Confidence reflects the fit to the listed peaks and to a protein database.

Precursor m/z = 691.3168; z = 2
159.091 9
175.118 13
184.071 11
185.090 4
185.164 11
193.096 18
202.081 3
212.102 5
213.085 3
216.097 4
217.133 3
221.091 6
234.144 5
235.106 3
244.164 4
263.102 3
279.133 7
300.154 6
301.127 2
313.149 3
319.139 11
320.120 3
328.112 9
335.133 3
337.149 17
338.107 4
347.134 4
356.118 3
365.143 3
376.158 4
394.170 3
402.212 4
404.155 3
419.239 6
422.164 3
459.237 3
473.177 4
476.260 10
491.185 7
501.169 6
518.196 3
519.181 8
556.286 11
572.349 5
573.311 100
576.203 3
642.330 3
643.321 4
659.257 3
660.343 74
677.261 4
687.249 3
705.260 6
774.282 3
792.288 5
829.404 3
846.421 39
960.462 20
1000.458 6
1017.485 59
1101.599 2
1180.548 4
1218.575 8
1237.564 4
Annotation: y1+ (175.118) | y3+ (419.239) | y4+ (476.260) | y5+ (573.311) | y6+ (660.343) | y7+ (846.421) | y8+ (960.462) | y9+ (1017.485) | y10+ (1180.548) | y11+ (1237.564) | b3+ (202.081) | b4+ (365.143) | b5+ (422.164) | y3-NH3+ (402.212) | y4-NH3+ (459.237) | y5-NH3+ (556.286) | y6-H2O+ (642.330) | y6-NH3+ (643.321) | y9-NH3+ (1000.458) | b3-H2O+ (184.071) | b4-H2O+ (347.134) | b5-H2O+ (404.155) | b6-H2O+ (518.196) | b6-NH3+ (519.181) | b7-NH3+ (705.260) | b8-NH3+ (792.288) | a4+ (337.149) | a5+ (394.170) | int. SP (185.090) | int. GY-CO (193.096) | int. GY (221.091) | int. NW (301.127) | int. YGN (335.133) | imm. W (159.091)
Possible sequences:
- GSGYGNWSPGPFR: very strong, 99%
Calculated monoisotopic mass: 1380.6211 Da | Share of listed intensity explained: 77% | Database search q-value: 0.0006 | Measured neutral mass: 1380.619 Da | Order not shown by the fragments: G1-S2, P11-F12

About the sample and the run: The sample was digested using trypsin. For these measurements the instrument was Q Exactive and fragmentation was done by HCD.